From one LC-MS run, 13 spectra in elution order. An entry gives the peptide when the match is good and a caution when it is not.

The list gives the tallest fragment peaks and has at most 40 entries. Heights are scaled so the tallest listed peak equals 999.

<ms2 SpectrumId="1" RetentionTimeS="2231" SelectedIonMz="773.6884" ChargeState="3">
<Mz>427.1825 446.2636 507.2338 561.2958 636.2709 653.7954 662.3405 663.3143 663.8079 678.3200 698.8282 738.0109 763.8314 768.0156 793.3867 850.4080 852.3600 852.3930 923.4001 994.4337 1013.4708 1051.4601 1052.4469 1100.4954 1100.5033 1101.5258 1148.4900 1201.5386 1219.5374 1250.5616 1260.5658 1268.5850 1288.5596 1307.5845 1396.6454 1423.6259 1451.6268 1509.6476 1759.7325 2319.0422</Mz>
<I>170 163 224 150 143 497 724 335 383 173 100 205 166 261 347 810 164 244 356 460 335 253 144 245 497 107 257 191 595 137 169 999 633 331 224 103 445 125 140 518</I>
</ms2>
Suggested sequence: no peptide assigned

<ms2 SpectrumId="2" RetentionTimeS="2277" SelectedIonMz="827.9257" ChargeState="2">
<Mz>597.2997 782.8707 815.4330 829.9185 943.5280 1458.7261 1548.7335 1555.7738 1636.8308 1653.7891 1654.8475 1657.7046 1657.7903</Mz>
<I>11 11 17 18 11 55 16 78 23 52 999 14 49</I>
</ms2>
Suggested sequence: VPWVDDNGK[+57.0215]VQVNK
Match confidence: speculative, 30%
Also possible: none in contention
Matched peaks: precursor (1654.8475) | y13 (1555.7738) | y12 (1458.7261) | y8 (943.5280) | b5 (597.2997)

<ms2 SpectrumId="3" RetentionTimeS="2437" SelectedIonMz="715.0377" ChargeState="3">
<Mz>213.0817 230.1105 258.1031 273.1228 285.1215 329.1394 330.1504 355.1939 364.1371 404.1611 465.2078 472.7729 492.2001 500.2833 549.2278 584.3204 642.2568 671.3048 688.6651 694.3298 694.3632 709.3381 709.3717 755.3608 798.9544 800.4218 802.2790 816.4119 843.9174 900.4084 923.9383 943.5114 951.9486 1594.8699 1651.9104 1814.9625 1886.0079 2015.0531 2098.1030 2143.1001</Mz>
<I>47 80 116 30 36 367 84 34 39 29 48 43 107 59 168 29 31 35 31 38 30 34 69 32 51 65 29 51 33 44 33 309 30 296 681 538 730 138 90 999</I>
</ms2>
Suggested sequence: [+57.0215]-AEAYGPVTQGIAKPVNDLSR
Match confidence: tentative, 40%
Also possible: none in contention
Matched peaks: precursor (2143.1001) | y18 (1886.0079) | y16 (1651.9104) | y17 (1814.9625) | b3 (329.1394) | y18²⁺ (943.5114) | y15 (1594.8699) | b5 (549.2278) | y19 (2015.0531) | b4 (492.2001) | a2 (230.1105) | precursor-NH3³⁺ (709.3717) | y7 (800.4218) | y9²⁺ (500.2833) | int. GPVT (355.1939)

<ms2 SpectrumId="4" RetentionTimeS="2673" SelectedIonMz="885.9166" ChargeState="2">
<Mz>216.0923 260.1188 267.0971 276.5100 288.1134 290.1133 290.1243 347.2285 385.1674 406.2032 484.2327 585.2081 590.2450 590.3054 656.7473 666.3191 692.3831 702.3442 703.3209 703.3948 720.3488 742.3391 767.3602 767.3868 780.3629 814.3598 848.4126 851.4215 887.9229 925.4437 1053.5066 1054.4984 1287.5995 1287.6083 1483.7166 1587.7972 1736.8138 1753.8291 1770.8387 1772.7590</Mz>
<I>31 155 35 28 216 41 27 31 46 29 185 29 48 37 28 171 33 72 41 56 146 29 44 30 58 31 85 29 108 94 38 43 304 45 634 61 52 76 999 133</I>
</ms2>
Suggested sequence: [+57.0215]-TEPVPDQDELDQLSK
Match confidence: tentative, 40%
Also possible: none in contention
Matched peaks: y13 (1483.7166) | b2 (288.1134) | b4 (484.2327) | a2 (260.1188) | y6 (703.3948) | b3 (385.1674) | y11 (1287.6083) | y5 (590.3054) | y3 (347.2285) | int. PDQDE (585.2081)

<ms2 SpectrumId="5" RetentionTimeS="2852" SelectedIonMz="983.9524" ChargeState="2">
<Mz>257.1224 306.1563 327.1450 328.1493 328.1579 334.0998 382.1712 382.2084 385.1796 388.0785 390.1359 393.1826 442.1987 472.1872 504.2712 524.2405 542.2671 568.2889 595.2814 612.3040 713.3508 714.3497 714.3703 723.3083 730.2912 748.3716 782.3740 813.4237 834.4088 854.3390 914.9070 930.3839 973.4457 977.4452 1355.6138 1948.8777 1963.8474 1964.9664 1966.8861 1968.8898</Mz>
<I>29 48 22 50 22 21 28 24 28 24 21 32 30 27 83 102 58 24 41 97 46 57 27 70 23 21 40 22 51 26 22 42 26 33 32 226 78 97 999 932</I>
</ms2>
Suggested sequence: AANAGGVATSALEMSQ[+0.9840]NSMR
Match confidence: tentative, 50%
Also possible: AANAGGVATSALEMSQN[+0.9840]SMR (speculative, 35%)
Same sequence; the site is what is uncertain.
Matched peaks (best match): precursor (1966.8861) | b7-NH3 (524.2405) | b8 (612.3040) | y6 (723.3083) | y2 (306.1563) | b9 (713.3508) | b8-NH3 (595.2814) | b10-H2O (782.3740) | y3 (393.1826) | b6 (442.1987) | b3 (257.1224) | b5 (385.1796) | y7 (854.3390) | b4 (328.1579)

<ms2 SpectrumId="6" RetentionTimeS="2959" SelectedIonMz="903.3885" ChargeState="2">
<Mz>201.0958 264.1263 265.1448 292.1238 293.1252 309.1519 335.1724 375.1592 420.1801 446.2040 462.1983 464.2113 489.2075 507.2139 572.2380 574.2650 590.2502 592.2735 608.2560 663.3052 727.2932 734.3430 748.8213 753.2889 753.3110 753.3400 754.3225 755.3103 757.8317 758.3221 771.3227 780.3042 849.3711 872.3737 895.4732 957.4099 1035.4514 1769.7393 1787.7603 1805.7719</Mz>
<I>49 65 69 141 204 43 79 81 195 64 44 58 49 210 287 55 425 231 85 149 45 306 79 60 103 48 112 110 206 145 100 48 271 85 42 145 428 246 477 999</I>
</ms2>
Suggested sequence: [+57.0215]-SFQSTYWDAAQEGMK
Match confidence: fair, 75%
Also possible: none in contention
Matched peaks: precursor (1805.7719) | y9 (1035.4514) | b5-H2O (590.2502) | y7 (734.3430) | y8 (849.3711) | y5 (592.2735) | b4 (507.2139) | y13²⁺ (757.8317) | b3 (420.1801) | y6 (663.3052) | b7 (957.4099) | b2 (292.1238) | b6-H2O (753.3110) | b6 (771.3227) | b5 (608.2560) | y3 (335.1724) | y13-H2O²⁺ (748.8213) | a2 (264.1263) | y4-H2O (446.2040) | y4 (464.2113) | y5-H2O (574.2650) | b4-H2O (489.2075)

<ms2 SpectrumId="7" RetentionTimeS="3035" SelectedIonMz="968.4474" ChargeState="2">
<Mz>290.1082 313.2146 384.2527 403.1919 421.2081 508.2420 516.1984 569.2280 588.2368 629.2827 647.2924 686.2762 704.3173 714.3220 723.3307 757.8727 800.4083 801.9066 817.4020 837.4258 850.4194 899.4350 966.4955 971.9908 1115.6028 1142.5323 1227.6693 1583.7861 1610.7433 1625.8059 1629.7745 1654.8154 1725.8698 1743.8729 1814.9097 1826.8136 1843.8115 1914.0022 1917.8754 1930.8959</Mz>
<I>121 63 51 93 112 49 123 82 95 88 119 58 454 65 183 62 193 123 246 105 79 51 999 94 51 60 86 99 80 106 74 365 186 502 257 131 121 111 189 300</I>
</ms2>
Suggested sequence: [+57.0215]-YSISNTAEYGDYITGPK
Match confidence: tentative, 40%
Also possible: none in contention
Matched peaks: b6 (723.3307) | b2-H2O (290.1082) | b3 (421.2081) | b3-H2O (403.1919) | y15-H2O (1610.7433) | y8 (850.4194) | y10 (1142.5323) | b4 (508.2420)

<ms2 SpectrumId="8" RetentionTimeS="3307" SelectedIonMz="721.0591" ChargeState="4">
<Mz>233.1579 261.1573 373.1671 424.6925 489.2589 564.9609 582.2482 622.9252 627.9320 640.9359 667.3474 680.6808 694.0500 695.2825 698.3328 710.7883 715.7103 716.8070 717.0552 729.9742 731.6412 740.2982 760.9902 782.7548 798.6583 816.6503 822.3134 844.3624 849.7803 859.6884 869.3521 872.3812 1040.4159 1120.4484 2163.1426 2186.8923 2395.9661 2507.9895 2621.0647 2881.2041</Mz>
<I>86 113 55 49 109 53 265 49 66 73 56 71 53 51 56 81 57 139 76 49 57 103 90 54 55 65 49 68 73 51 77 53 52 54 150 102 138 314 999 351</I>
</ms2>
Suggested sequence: FLLDNPYTHTYSYSC[+57.0215]SGSAITC[+57.0215]SSK plus a sodium ion in place of a proton (+21.982 Da), site not determined
Match confidence: tentative, 40%
Also possible: none in contention
Matched peaks: y23 (2621.0647) | precursor (2881.2041) | y22 (2507.9895) | y5 (582.2482) | precursor-NH3⁴⁺ (716.8070) | b2 (261.1573) | b19 (2186.8923) | precursor-NH3⁴⁺+i (717.0552) | y20-NH3²⁺ (1120.4484) | y13-H2O²⁺ (695.2825)

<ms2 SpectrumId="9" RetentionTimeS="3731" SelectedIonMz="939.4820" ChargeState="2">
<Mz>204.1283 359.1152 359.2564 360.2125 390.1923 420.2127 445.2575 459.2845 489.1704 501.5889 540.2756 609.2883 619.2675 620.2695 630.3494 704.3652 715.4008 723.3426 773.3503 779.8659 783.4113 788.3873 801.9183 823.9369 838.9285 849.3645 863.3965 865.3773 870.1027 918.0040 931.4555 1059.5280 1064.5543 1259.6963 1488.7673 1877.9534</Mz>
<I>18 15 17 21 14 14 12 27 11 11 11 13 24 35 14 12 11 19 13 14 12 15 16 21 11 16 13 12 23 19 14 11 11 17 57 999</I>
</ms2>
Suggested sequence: IFENDPFAKLDQ[+0.9840]VGVGK
Match confidence: fair, 65%
Also possible: none in contention
Matched peaks: precursor (1877.9534) | y14 (1488.7673) | y5 (459.2845) | b5 (619.2675) | y12 (1259.6963) | b14²⁺ (788.3873) | y12²⁺ (630.3494) | b14-NH3²⁺ (779.8659) | b7 (863.3965)

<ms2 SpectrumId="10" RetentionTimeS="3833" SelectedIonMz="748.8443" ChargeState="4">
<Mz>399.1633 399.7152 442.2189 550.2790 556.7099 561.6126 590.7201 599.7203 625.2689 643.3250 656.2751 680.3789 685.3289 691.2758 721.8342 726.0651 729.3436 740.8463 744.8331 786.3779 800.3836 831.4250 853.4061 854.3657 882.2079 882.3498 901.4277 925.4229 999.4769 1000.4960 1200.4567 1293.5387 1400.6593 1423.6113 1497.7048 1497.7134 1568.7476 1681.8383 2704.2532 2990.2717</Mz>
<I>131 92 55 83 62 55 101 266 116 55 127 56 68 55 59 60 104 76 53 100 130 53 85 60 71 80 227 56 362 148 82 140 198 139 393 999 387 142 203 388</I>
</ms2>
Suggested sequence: [+57.0215]-SGSFYHTC[+57.0215]GGSLIAPDWVVTAGHC[+57.0215]ISR
Match confidence: speculative, 15%
Also possible: SGSFYH[+57.0215]TC[+57.0215]GGSLIAPDWVVTAGHC[+57.0215]ISR (speculative, 10%)
Same sequence; the site is what is uncertain.
Matched peaks (best match): y13 (1497.7134) | y14 (1568.7476) | b11²⁺ (599.7203) | y8 (901.4277) | y24 (2704.2532) | y12 (1400.6593) | y9 (1000.4960) | y15 (1681.8383) | b12-H2O (1293.5387) | int. PDW (399.1633) | y7 (800.3836) | b12²⁺ (656.2751) | y6 (729.3436) | b11-H2O²⁺ (590.7201) | y10²⁺ (550.2790) | y13-NH3²⁺ (740.8463) | b16²⁺ (854.3657) | y8-H2O²⁺ (442.2189) | y11²⁺ (643.3250)

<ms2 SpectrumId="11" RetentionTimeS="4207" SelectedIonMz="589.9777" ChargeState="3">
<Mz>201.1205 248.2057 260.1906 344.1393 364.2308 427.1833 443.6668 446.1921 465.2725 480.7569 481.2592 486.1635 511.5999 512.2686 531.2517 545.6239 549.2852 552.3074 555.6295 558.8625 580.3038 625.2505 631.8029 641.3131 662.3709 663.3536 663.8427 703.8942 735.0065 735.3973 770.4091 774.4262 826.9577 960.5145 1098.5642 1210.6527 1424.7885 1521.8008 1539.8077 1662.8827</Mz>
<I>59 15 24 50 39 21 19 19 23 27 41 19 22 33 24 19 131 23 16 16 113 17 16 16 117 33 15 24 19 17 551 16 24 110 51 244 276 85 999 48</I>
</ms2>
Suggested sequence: N[+0.9840]LDTLLHPQFDAAALK
Match confidence: good, 95%
Also possible: none in contention
Mass error: -5.1 ppm; Order not fixed by the main ion series: P8-Q9, F10-A14, L15-K16
Matched peaks: y14 (1539.8077) | y14²⁺ (770.4091) | y13 (1424.7885) | y11 (1210.6527) | y10²⁺ (549.2852) | y12²⁺ (662.3709) | y9 (960.5145) | y14-H2O (1521.8008) | a2 (201.1205) | b3 (344.1393) | int. LLH (364.2308) | y9²⁺ (480.7569) | y2 (260.1906) | y15²⁺ (826.9577) | y13-H2O²⁺ (703.8942) | b4-H2O (427.1833) | y7 (735.3973)

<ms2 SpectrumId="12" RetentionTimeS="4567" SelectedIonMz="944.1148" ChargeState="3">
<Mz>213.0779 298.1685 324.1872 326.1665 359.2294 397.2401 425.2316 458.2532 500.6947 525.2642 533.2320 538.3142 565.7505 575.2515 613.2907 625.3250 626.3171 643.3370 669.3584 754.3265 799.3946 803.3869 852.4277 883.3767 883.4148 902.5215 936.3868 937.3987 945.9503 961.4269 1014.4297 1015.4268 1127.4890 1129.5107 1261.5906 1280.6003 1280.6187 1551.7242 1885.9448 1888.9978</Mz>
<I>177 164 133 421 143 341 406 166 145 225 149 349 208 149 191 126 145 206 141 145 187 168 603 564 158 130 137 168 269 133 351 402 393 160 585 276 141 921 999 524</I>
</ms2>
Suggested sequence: LTTAANAGDYSTLPDIVLMQ[+0.9840]DNSYQK
Match confidence: good, 85%
Also possible: none in contention
Mass error: -5.4 ppm; Order not fixed by the main ion series: L1-A5, N6-A7, G8-S11, T12-L13, P14-V17, D21-N22, S23-K26
Matched peaks: y13 (1551.7242) | b13-H2O (1261.5906) | y7 (883.3767) | int. LPD (326.1665) | y8+i (1015.4268) | y9 (1127.4890) | y8 (1014.4297) | y4 (525.2642) | b7 (643.3370) | b5 (458.2532) | b3-H2O (298.1685) | y15²⁺ (883.4148) | b7-NH3 (626.3171) | y6 (754.3265) | int. PDIVLM (669.3584) | b10-NH3 (961.4269) | b7-H2O (625.3250)

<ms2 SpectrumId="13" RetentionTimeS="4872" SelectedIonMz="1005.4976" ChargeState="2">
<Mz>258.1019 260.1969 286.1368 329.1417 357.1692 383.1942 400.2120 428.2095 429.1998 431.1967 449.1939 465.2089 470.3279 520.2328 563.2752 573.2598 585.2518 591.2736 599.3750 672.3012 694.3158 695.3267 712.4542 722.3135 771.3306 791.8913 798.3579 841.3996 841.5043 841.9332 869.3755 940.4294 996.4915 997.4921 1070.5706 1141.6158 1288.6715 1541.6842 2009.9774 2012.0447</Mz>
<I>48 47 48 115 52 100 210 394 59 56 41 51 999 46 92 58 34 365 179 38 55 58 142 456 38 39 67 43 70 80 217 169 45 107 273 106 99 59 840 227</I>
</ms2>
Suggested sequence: AAADVYMFANDQ[+0.9840]LEPLIK
Match confidence: good, 95%
Also possible: none in contention
Mass error: -0.5 ppm; Order not fixed by the main ion series: A1-D4, N10-D11, P15-L16, I17-K18
Matched peaks: y4 (470.3279) | precursor (2009.9774) | b7 (722.3135) | b5 (428.2095) | b6 (591.2736) | y9 (1070.5706) | b8 (869.3755) | y5 (599.3750) | b9 (940.4294) | y6 (712.4542) | b4 (329.1417) | y10 (1141.6158) | y11 (1288.6715) | a6 (563.2752) | y7 (841.5043) | b6-H2O (573.2598) | a7 (694.3158) | int. ADV (286.1368) | y2 (260.1969) | precursor-H2O²⁺ (996.4915) | y13²⁺ (791.8913)

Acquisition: Digestion enzyme: trypsin.